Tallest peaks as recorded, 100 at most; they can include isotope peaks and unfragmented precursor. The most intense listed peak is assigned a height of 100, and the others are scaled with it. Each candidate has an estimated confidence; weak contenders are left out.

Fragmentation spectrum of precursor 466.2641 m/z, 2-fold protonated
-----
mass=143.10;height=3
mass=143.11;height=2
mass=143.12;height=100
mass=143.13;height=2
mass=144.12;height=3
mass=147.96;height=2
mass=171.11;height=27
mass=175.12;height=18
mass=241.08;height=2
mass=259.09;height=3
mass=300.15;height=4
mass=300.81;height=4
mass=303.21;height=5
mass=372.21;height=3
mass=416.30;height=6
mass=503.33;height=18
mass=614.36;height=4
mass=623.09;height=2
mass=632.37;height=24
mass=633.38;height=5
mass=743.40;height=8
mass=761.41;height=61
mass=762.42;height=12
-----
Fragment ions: a2 143.12, a2 isotope 144.12, b2 171.11, y1 175.12, internal-EE-H2O 241.08, internal-EE 259.09, b3 300.15, y2 303.21, y6-H2O^2+ 372.21, y3 416.30, y4 503.33, y5-H2O 614.36, y5 632.37, y5 isotope 633.38, y6-H2O 743.40, y6 761.41, y6 isotope 762.42
Match: GIEESLKR
Confidence: 99%
Lower-ranked matches: none
Mods: none; Elemental formula: C39H70N12O14; Matched intensity: 95%; Bond coverage: 6 of 7; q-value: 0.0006; Source protein: Hydroxyacyl-coenzyme A dehydrogenase, mitochondrial (Hadh, Q9WVK7); Taxon: Rattus norvegicus; Measured neutral mass: 930.514 Da; Order taken from the database: G1-I2

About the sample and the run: Sample species: Rattus norvegicus. Experimental condition: strain: Sprague-Dawley; material: liver; treatment: none (standard diet alone); dose: 0 mg/kg body weight; medium: standard diet; time: 12 weeks. Enzyme: trypsin. Instrument = Q Exactive; fragmentation = HCD.